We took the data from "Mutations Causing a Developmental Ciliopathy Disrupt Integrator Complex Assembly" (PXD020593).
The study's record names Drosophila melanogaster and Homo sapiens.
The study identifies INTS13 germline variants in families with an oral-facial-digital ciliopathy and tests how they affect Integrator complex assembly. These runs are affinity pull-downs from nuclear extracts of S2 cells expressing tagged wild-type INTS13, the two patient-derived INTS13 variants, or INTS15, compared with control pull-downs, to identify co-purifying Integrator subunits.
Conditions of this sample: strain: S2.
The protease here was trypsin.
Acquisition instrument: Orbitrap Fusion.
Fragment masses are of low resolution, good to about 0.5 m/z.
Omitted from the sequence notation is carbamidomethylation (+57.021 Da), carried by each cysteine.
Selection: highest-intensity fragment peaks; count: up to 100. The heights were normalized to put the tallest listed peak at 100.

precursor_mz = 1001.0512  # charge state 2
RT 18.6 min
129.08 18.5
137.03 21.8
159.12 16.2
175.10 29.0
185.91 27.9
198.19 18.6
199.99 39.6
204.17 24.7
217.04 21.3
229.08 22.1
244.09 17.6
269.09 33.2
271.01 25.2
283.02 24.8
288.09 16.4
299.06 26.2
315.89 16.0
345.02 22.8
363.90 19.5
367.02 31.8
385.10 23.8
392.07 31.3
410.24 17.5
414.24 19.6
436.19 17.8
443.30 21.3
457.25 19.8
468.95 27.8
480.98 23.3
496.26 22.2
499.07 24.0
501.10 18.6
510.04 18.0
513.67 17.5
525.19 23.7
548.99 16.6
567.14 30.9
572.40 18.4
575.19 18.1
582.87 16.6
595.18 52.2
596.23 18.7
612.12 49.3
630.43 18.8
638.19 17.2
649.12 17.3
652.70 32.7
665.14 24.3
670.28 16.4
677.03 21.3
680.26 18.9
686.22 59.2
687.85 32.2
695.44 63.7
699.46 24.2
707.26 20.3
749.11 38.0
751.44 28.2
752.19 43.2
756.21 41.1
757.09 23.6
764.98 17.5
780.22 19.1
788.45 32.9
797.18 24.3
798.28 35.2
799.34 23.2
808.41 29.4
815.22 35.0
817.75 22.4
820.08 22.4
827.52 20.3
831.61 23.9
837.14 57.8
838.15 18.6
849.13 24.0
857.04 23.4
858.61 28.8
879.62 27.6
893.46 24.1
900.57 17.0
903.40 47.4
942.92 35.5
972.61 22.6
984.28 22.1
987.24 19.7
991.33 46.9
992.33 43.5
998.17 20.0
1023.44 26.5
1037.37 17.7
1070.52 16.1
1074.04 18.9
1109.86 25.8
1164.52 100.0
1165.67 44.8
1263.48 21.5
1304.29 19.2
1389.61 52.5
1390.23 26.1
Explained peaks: y2 +PK (244.09); y4 +GR (457.25); y7 +AAA (670.28); y9 +AG (798.28); y13 (1164.52); y13 2+ (582.87); y16 +PGA (1389.61); y16 2+ (695.44); b2 +AQ (199.99); b3 +A (271.01); b4 +N (385.10); b5 +N (499.07); b6 +L (612.12); b9 +PGA (837.14); b11 +PG (991.33); b4-H2O (367.02); b5-H2O (480.98); b6-NH3 (595.18); b8-NH3 (749.11); b6-NH3 M+1 (596.23); y9 M+1 (799.34); b9 M+1 (838.15); y13 M+1 (1165.67)
Suggested sequence: AQANNLPGAPGVIAGAAAGRPK
ID confidence: confident, 99%
Modifications: none; Formula: C86H145N29O26; Monoisotopic mass: 2000.0916 Da; Observed mass: 2000.088 Da